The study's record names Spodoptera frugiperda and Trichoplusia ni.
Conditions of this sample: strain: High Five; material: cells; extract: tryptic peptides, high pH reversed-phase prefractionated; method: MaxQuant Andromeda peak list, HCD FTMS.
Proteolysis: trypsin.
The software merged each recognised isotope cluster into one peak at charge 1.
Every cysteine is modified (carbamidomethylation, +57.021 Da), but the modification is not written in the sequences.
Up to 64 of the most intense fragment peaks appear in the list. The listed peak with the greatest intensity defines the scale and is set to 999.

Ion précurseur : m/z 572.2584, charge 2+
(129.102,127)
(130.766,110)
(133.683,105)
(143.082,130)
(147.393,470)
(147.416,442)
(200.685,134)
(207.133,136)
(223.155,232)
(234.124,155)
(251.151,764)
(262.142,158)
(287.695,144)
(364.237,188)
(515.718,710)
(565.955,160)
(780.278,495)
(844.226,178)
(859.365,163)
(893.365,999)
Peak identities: y1-H2O at 129.102, a2 at 223.155, b2 at 251.151, y2 at 262.142, b3 at 364.237, y8++ at 515.718, y6 at 780.278, y7 at 893.365
Rank 1: IHICDQDDK - 0.99
Monoisotopic mass: 1142.5026 Da; Cleavages seen: 4 of 8; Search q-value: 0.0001; Protein match: RNA helicase (LOC113496474, A0A7E5VT89); Position in protein: 318-326; Organism: Trichoplusia ni; Order not fixed by the main ion series: C4-D7, D8-K9